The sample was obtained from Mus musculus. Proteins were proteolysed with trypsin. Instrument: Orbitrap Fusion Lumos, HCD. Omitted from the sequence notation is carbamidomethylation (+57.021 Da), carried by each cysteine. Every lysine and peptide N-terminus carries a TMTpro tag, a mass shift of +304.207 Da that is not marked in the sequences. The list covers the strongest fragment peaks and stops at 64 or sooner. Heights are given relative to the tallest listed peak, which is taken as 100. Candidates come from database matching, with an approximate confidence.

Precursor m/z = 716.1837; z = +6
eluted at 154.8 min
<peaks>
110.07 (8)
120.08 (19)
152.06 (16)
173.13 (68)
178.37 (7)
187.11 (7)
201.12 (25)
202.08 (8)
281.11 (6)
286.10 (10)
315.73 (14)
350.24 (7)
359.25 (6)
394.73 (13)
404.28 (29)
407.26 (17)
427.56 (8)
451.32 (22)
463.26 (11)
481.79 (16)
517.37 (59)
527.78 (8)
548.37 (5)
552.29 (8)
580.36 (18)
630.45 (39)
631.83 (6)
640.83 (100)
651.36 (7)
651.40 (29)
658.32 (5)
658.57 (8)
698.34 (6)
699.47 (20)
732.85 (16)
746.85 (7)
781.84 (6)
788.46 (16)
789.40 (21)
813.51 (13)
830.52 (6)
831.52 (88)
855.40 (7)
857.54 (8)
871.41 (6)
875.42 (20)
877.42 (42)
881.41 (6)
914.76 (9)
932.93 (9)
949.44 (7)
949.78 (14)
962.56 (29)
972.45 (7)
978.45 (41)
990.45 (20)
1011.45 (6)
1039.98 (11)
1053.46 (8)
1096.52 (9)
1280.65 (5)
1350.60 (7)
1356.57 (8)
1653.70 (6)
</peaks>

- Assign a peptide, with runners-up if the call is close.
  VILSNMVSISSEPFGHLVDDGDIS[Phospho]DPEEHHAEK
How sure: firm

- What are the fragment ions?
  y1 +K at 451.32, y2 +E at 580.36, y3 +A at 651.40, y4 +H at 788.46, y4++ at 394.73, y5++ +H at 463.26, y6++ +E at 527.78, y8 +PE at 1280.65, y8++ at 640.83, y8+++ at 427.56, y9++ +D at 698.34, y10++ +S[Phospho] at 781.84, b1 +V at 404.28, b2 +I at 517.37, b3 +L at 630.45, b5 +SN at 831.52, b6 +M at 962.56, y8-H2O++ at 631.83, y10-H3PO4++ at 732.85, y11-H3PO4++ at 789.40, y13-H3PO4++ at 875.42, y14-H3PO4++ at 932.93, y15-H3PO4++ at 990.45, y16-H3PO4++ at 1039.98, y17-H3PO4++ at 1096.52, b4-H2O at 699.47, b5-H2O at 813.51, int LS-CO at 173.13, int VS at 187.11, int LS at 201.12, int SN at 202.08, int PFGHL at 552.29, int PFGHLV at 651.36, immonium H at 110.07, immonium F at 120.08

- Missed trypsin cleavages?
  None.